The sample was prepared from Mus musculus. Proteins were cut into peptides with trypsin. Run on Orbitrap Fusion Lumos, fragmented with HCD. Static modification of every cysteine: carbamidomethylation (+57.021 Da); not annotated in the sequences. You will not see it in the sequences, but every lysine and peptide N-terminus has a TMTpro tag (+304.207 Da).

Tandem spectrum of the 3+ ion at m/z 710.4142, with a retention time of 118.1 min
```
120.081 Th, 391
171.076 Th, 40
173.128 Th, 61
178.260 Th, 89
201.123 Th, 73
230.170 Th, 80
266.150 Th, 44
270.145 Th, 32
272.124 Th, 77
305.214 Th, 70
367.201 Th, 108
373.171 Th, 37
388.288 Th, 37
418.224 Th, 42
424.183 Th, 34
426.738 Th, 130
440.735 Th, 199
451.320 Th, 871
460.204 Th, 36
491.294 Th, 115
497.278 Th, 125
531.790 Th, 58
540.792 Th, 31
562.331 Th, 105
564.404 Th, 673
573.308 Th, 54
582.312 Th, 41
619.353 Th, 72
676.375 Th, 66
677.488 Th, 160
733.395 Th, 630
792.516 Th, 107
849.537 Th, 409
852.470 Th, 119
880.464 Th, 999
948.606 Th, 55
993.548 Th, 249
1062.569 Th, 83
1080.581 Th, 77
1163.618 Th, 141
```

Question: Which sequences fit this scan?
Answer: WAGGGFLSTVGDLLK
Conf.: 99%

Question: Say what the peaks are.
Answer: F immonium at 120.081; int. LS-CO at 173.128; int. LS at 201.123; int. VGD at 272.124; whole tag at 305.214; int. TVGD at 373.171; y1 at 451.320; b1 at 491.294; b2 at 562.331; y2 at 564.404; b3 at 619.353; b4 at 676.375; y3 at 677.488; b5 at 733.395; y4 at 792.516; y5 at 849.537; a6 at 852.470; b6 at 880.464; y6 at 948.606; b7 at 993.548; b8-H2O at 1062.569; b8 at 1080.581; b9-H2O at 1163.618

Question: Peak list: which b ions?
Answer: b1, b2, b3, b4, b5, b6, b7 and b8.

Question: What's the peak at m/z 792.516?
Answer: The signal at m/z 792.516 corresponds to y4, namely the last 4 residues (DLLK), charge 1+.